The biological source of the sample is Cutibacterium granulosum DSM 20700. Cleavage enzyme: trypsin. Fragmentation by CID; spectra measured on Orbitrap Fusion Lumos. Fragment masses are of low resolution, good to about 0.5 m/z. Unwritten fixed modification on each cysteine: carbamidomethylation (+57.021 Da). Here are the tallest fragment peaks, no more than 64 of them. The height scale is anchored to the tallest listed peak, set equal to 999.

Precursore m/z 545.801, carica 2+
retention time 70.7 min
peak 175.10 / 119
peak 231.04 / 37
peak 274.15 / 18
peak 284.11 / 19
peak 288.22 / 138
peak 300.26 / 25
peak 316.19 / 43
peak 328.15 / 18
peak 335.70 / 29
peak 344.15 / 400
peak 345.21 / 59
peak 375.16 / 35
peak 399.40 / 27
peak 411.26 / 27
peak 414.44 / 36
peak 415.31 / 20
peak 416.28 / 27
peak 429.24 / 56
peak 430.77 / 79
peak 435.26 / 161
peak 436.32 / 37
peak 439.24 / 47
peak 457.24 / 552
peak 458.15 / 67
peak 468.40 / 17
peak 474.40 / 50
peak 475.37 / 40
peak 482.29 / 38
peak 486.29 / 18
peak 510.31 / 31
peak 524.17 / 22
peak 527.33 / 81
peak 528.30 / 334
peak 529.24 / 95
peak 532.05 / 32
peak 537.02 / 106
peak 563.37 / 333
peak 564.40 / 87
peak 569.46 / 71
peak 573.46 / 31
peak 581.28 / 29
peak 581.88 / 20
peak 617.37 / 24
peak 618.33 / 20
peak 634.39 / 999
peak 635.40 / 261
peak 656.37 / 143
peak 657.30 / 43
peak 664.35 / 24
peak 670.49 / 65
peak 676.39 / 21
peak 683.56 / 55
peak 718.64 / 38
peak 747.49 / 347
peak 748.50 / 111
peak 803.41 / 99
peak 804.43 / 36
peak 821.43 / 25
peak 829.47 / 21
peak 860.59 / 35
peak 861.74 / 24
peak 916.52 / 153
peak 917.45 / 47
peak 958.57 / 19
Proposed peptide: DDLLAQFIR, 0.99
PTMs: none; Elemental formula: C49H79N13O15; Monoisotopic mass: 1089.5819 Da; Share of listed intensity explained: 83%; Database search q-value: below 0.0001; Measured neutral mass: 1089.587 Da
Fragment annotation: 175.10 = y1+ +R, 288.22 = y2+ +I, 435.26 = y3+ +F, 563.37 = y4+ +Q, 634.39 = y5+ +A, 747.49 = y6+ +L, 860.59 = y7+ +L, 430.77 = y7++, 231.04 = b2+ +DD, 344.15 = b3+ +L, 457.24 = b4+ +L, 528.30 = b5+ +A, 656.37 = b6+ +Q, 803.41 = b7+ +F, 916.52 = b8+ +I, 617.37 = y5-NH3+, 958.57 = y8-NH3+, 439.24 = b4-H2O+, 510.31 = b5-H2O+, 316.19 = a3+, 429.24 = a4+, 537.02 = prec-H2O++, 436.32 = y3+ 13C, 458.15 = b4+ 13C, 529.24 = b5+ 13C, 564.40 = y4+ 13C, 635.40 = y5+ 13C, 657.30 = b6+ 13C, 748.50 = y6+ 13C, 804.43 = b7+ 13C, 861.74 = y7+ 13C, 917.45 = b8+ 13C